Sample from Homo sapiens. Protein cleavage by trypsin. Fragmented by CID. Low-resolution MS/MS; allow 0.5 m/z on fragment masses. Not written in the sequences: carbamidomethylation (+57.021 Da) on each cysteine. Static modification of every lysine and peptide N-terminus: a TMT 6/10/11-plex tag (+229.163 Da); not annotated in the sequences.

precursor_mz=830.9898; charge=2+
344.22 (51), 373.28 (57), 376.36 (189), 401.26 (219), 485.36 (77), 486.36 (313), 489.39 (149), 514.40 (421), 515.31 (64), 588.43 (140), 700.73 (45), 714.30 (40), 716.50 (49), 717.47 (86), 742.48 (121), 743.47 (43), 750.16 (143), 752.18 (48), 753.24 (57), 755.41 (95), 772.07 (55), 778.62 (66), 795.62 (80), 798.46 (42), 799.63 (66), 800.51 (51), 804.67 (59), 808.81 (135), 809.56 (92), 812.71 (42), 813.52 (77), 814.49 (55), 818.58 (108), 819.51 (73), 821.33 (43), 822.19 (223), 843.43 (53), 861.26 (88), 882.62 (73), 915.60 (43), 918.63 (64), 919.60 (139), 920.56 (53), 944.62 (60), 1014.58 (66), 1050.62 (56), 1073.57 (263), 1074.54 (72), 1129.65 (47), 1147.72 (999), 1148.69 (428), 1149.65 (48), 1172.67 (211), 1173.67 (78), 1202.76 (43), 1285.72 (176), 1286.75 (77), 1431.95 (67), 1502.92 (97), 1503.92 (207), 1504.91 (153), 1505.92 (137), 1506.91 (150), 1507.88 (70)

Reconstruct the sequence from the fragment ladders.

Precursor m/z 830.9898 at 2+ works out to 1659.965 Da neutral mass.

y ions, from the C-terminus, starting at water plus a proton (19.018):
y1 376.36: +357.34 = K(+229.16)
y2 489.39: +113.03 = L/I
y3 588.43: +99.04 = V
y4 717.47: +129.04 = E
y5 818.58: +101.11 = T
y6 919.60: +101.02 = T
y7 1050.62: +131.02 = M
y8 1147.72: +97.10 = P
Difference between MH+ and the last y ion: 513.25 = a gap consistent with F + H, or H + M(+15.99), or Q + R, after taking off the terminal +229.16

Series: b; read from: N-terminus; start: a proton (1.007):
b ion 344.22: +343.21 = possibly N, or G + G, after taking off the terminal +229.16
b ion 401.26: +57.04 = G
b ion 514.40: +113.14 = L/I
b ion 742.48: +228.08 = a gap consistent with D + L/I, or E + V, or M + P, or N + N
b ion 843.43: +100.95 = T
b ion 944.62: +101.19 = T
b ion 1073.57: +128.95 = E
b ion 1172.67: +99.10 = V
b ion 1285.72: +113.05 = L/I
From the last b ion to the whole peptide (MH+ - H2O): 357.24 = K(+229.16)

Putting the steps together: {343.21}GLPMTTEVLK. This is not a full sequence. L is written for L/I.

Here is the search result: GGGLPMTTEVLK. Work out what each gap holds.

[TMT6plex]-GG accounts for the 343.21 gap (calc. 343.206).
Total: 1659.964 Da calculated, 1659.965 Da from the precursor.

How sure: 99%
Interpreted peaks: b2 (344.22), a3 (373.28), y1 (376.36), b3 (401.26), a4 (486.36), y2 (489.39), b4 (514.40), b4 13C (515.31), y3 (588.43), y4 (717.47), b6 (742.48), b6 13C (743.47), y5 (818.58), y5 13C (819.51), precursor-H2O++ (822.19), b7 (843.43), y6 (919.60), y6 13C (920.56), b8 (944.62), y7 (1050.62), b9 (1073.57), b9 13C (1074.54), y8-H2O (1129.65), y8 (1147.72), y8 13C (1148.69), b10 (1172.67), b10 13C (1173.67), b11 (1285.72), b11 13C (1286.75)